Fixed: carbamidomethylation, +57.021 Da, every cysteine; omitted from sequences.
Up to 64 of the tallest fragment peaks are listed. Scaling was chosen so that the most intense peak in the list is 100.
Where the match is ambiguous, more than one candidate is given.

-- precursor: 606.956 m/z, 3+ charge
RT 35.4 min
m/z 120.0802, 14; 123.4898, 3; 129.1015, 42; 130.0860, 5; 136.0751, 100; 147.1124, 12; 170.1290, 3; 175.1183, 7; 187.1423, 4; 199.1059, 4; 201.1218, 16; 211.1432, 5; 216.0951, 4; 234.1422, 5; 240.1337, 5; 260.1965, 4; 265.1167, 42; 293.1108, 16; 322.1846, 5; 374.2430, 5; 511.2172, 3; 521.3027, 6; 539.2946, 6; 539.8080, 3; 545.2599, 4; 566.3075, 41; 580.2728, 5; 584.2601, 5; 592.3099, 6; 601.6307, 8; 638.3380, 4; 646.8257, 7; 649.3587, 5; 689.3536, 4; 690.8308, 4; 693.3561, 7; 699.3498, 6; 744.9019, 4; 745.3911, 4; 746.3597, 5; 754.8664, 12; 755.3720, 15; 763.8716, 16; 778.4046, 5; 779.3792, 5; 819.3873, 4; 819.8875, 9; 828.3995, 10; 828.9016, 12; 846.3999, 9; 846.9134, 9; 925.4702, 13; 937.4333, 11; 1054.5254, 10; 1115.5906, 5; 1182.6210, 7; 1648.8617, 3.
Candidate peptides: {"YEESQKEFEQFNLK": 0.99}
Monoisotopic mass: 1817.8472 Da
Explained intensity: 65%
Backbone bonds with an ion: 12 of 13
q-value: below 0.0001
Species: Caenorhabditis elegans
Neutral mass: 1817.846 Da
Assignments: 120.0802 is F immonium; 129.1015 is y1-H2O; 130.0860 is y1-NH3; 136.0751 is Y immonium; 147.1124 is y1; 216.0951 is internal SQ; 260.1965 is y2; 265.1167 is a2; 293.1108 is b2; 374.2430 is y3; 521.3027 is y4; 646.8257 is y10-H2O 2+; 649.3587 is y5; 690.8308 is y11-NH3 2+; 699.3498 is y11 2+; 754.8664 is y12-H2O 2+; 755.3720 is y12-NH3 2+; 763.8716 is y12 2+; 778.4046 is y6; 819.3873 is y13-H2O 2+; 819.8875 is y13-NH3 2+; 828.3995 is y13 2+; 828.9016 is y13 2+ isotope; 925.4702 is y7; 1054.5254 is y8; 1182.6210 is y9

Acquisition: Sample species: Caenorhabditis elegans. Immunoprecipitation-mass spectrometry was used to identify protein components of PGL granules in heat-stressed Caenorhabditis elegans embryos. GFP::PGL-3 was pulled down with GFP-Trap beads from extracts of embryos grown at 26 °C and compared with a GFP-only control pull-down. Sample conditions: material: embryos; treatment: heat stress (26 °C); extract: GFP-Trap immunoprecipitation. The peptides result from digestion with trypsin. Setup: Orbitrap Exploris 480, HCD.